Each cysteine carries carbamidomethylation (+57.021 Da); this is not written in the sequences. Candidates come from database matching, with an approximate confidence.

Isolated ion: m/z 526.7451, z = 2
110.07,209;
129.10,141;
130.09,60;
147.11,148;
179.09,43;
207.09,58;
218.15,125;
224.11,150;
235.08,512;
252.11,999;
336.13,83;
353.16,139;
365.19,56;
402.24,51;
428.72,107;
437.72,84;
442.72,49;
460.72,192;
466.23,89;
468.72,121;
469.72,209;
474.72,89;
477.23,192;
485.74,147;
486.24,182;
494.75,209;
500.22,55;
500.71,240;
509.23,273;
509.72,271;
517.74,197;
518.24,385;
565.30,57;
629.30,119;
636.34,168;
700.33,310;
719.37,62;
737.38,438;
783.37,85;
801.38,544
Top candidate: NHTAYTM[Oxidation]AK, probability 99%
PTMs: oxidation on M7
Elemental formula: C44H69N13O15S
Explained intensity: 74%
Bond coverage: 8 of 8
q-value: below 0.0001
Observed mass: 1051.476 Da
Residues whose order the peaks leave open: none
Identified fragments:
- y1, 147.11
- y2, 218.15
- y3, 365.19
- y4, 466.23
- y5, 629.30
- y6, 700.33
- y7, 801.38
- y8(2+), 469.72
- b2, 252.11
- b3, 353.16
- y1-H2O, 129.10
- y1-NH3, 130.09
- y4-CH4SO, 402.24
- y5-CH4SO, 565.30
- y6-CH4SO, 636.34
- y7-CH4SO, 737.38
- y7-H2O, 783.37
- y8-H2O(2+), 460.72
- b2-NH3, 235.08
- b3-NH3, 336.13
- a2, 224.11
- prec-CH4SO(2+), 494.75
- prec-H2O(2+), 517.74
- prec-NH3(2+), 518.24
- Imm-H, 110.07

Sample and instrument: The sample material stems from Scophthalmus maximus. Protein cleavage by trypsin. The fragmentation method was HCD, and the measurements were made on Q Exactive HF.